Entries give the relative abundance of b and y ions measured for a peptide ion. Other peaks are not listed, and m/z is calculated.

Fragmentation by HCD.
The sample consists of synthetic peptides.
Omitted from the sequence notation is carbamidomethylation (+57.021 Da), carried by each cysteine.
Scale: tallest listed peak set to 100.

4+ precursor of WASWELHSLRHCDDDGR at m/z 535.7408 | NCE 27
232.140,22% "y2"
258.124,11% "b2"
345.156,2% "b3"
347.167,4% "y3"
456.534,10% "y11^3"
462.194,3% "y4"
494.229,13% "y12^3"
515.710,2% "y8^2"
531.235,11% "b4"
537.243,8% "y13^3"
572.252,5% "y9^2"
577.221,1% "y5"
599.269,21% "y14^3"
615.768,26% "y10^2"
628.280,100% "y15^3"
651.959,99% "y16^3"
655.948,3% "b16^3"
684.297,23% "y11^2"
740.839,12% "y12^2"
805.360,13% "y13^2"
874.311,2% "y7"
898.400,2% "y14^2"

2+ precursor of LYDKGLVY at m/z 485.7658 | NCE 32
182.081,100% "y1"
277.155,11% "b2"
281.150,13% "y2"
392.182,7% "b3"
520.277,6% "b4"
577.298,42% "b5"
579.350,10% "y5"
690.382,50% "b6"
694.377,36% "y6"
789.451,18% "b7"
857.440,24% "y7"

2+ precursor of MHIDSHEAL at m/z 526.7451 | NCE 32
132.102,13% "y1"
203.139,11% "y2"
269.107,100% "b2"
332.182,2% "y3"
361.158,50% "b6^2"
382.191,15% "b3"
425.679,61% "b7^2"
461.225,32% "y8^2"
469.241,7% "y4"
497.218,8% "b4"
556.273,10% "y5"
584.250,9% "b5"
671.299,16% "y6"
721.309,12% "b6"
784.384,27% "y7"
850.351,4% "b7"
921.442,10% "y8"

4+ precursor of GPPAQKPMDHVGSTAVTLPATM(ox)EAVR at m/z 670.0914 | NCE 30
155.081,9% "b2"
175.119,5% "y1"
252.134,3% "b3"
274.187,2% "y2"
323.171,3% "b4"
345.224,3% "y3"
361.679,3% "y6^2"
445.724,89% "y8^2"
451.230,8% "b5"
474.267,5% "y4"
502.266,4% "y9^2"
558.947,8% "b17^3"
579.325,4% "b6"
579.790,3% "b11^2"
608.301,2% "b12^2"
621.302,8% "y5"
651.817,4% "b13^2"
702.340,8% "b14^2"
722.350,16% "y6"
735.366,2% "b22^3"
737.859,43% "b15^2"
760.393,2% "y15^2"
778.380,4% "b23^3"
787.393,35% "b16^2"
793.387,14% "y7"
807.418,2% "b8"
809.410,3% "y23^3"
837.917,41% "b17^2"
890.440,100% "y8"
894.459,17% "b18^2"
922.445,2% "b9"
1104.572,2% "y10"

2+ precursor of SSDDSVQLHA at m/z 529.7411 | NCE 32
175.071,60% "b2"
227.114,100% "y2"
290.098,11% "b3"
340.198,37% "y3"
405.125,10% "b4"
468.257,33% "y4"
567.325,30% "y5"
654.357,59% "y6"
769.384,52% "y7"
884.411,81% "y8"
971.443,11% "y9"

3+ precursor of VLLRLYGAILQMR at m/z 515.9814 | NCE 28
175.119,18% "y1"
213.160,8% "b2"
274.155,8% "y4^2"
306.159,6% "y2"
330.697,2% "y5^2"
408.261,1% "b7^2"
434.218,32% "y3"
443.779,4% "b8^2"
547.302,54% "y4"
610.850,4% "y10^2"
660.386,18% "y5"
667.392,100% "y11^2"
723.934,44% "y12^2"
731.423,2% "y6"
758.492,2% "b6"
788.445,13% "y7"
815.514,13% "b7"
886.551,41% "b8"
999.635,14% "b9"

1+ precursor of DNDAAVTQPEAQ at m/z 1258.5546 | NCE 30
147.076,5% "y1"
218.114,17% "y2"
230.077,3% "b2"
345.104,12% "b3"
416.141,19% "b4"
444.209,100% "y4"
487.178,45% "b5"
572.267,5% "y5"
586.247,19% "b6"
687.294,6% "b7"
815.353,5% "b8"

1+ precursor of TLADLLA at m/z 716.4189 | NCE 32
203.139,10% "y2"
215.139,77% "b2"
286.176,16% "b3"
401.203,100% "b4"
514.287,34% "b5"
627.371,6% "b6"

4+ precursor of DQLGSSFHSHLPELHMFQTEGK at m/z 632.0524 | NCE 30
147.113,8% "y1"
204.134,28% "y2"
244.093,100% "b2"
333.177,2% "y3"
357.177,7% "b3"
434.225,7% "y4"
477.243,2% "y12^3"
489.229,21% "y8^2"
545.771,18% "y9^2"
562.283,1% "y5"
597.626,6% "y15^3"
605.286,1% "b11^2"
646.649,1% "y16^3"
658.819,40% "y11^2"
675.660,10% "y17^3"
704.670,13% "y18^3"
709.352,20% "y6"
715.361,9% "y12^2"
718.334,9% "b13^2"
723.678,98% "y19^3"
761.372,76% "y20^3"
783.890,7% "y13^2"
827.406,13% "y14^2"
840.392,24% "y7"
895.936,11% "y15^2"
969.470,4% "y16^2"
977.451,14% "y8"
1085.013,2% "y19^2"
1090.535,2% "y9"
1316.630,9% "y11"

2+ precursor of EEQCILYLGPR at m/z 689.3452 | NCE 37
175.119,12% "y1"
259.092,7% "b2"
272.172,11% "y2"
329.193,53% "y3"
387.151,6% "b3"
442.277,39% "y4"
547.182,3% "b4"
605.341,76% "y5"
718.425,100% "y6"
831.509,44% "y7"
991.539,49% "y8"
1119.598,14% "y9"

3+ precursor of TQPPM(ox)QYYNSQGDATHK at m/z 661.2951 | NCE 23
230.114,31% "b2"
628.305,2% "y6"
828.360,4% "y14^2"
876.886,100% "y15^2"

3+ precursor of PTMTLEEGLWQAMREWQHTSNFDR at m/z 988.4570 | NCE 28
175.119,28% "y1"
199.108,40% "b2"
330.148,14% "b3"
431.196,19% "b4"
544.280,9% "b5"
673.323,7% "b6"
739.337,7% "y6"
803.863,10% "y12^2"
839.381,12% "y13^2"
876.396,6% "y7"
887.419,6% "b15^2"
903.410,10% "y14^2"
980.458,11% "b16^2"
996.450,19% "y15^2"
1081.503,67% "y17^2"
1146.024,56% "y18^2"
1163.541,6% "b19^2"
1190.534,6% "y9"
1210.545,100% "y19^2"
1267.088,46% "y20^2"
1317.611,59% "y21^2"
1383.132,64% "y22^2"
1433.655,29% "y23^2"

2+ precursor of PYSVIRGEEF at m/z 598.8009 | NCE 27
166.086,12% "y1"
261.123,37% "b2"
295.129,2% "y2"
348.155,13% "b3"
358.708,1% "b6^2"
447.224,4% "b4"
451.740,3% "b8^2"
516.261,14% "b9^2"
550.275,1% "y9^2"
637.294,8% "y5"
716.409,4% "b6"
750.378,18% "y6"
849.446,14% "y7"
902.473,6% "b8"
936.479,100% "y8"
1031.516,6% "b9"
1099.542,38% "y9"